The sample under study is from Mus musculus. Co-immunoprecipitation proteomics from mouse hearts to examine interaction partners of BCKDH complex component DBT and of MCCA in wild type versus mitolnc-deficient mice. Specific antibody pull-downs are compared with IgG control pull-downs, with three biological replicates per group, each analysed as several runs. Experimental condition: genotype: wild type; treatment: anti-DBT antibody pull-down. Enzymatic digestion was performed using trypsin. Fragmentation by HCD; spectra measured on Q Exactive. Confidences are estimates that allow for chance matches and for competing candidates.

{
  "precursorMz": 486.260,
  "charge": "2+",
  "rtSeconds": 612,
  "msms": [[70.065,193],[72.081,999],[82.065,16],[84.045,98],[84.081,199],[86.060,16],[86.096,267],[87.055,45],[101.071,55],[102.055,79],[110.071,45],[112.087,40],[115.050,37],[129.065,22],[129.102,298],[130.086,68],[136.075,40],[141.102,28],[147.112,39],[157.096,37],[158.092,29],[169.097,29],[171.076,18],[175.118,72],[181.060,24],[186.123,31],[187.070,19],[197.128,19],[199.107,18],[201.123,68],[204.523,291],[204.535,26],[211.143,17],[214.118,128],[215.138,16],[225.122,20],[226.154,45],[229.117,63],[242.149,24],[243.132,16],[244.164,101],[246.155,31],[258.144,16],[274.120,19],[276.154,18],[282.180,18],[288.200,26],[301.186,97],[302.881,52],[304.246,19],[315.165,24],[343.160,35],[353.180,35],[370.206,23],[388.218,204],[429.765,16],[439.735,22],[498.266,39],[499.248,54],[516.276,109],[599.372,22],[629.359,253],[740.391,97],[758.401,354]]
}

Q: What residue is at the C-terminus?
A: K = lysine.

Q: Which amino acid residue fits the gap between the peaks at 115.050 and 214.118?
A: They sit 99.068 apart, and that matches valine (V) (residue mass 99.068).

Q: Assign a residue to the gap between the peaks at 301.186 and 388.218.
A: The residue matching the gap of 87.032 is serine (S), residue mass 87.032.

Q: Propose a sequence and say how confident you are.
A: GGVELQSGPK - 99%

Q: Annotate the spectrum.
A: 70.065 (Imm-P), 72.081 (Imm-V), 84.045 (Imm-E-H2O), 84.081 (Imm-K-NH3), 86.096 (Imm-L/I), 87.055 (a2), 101.071 (Imm-Q), 102.055 (Imm-E), 115.050 (b2), 129.102 (y1-H2O), 130.086 (y1-NH3), 147.112 (y1), 157.096 (internal GV), 186.123 (a3), 201.123 (internal VE-CO), 214.118 (b3), 215.138 (internal EL-CO), 225.122 (internal EL-H2O), 226.154 (y2-H2O), 229.117 (internal VE), 242.149 (internal LQ), 243.132 (internal EL), 244.164 (y2), 301.186 (y3), 315.165 (a4), 343.160 (b4), 370.206 (y4-H2O), 388.218 (y4), 498.266 (y5-H2O), 499.248 (y5-NH3), 516.276 (y5), 629.359 (y6), 740.391 (y7-H2O), 758.401 (y7)

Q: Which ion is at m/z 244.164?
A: At m/z 244.164: y2, corresponding to the last 2 residues (PK), charge 1+.

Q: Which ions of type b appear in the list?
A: b2, b3 and b4.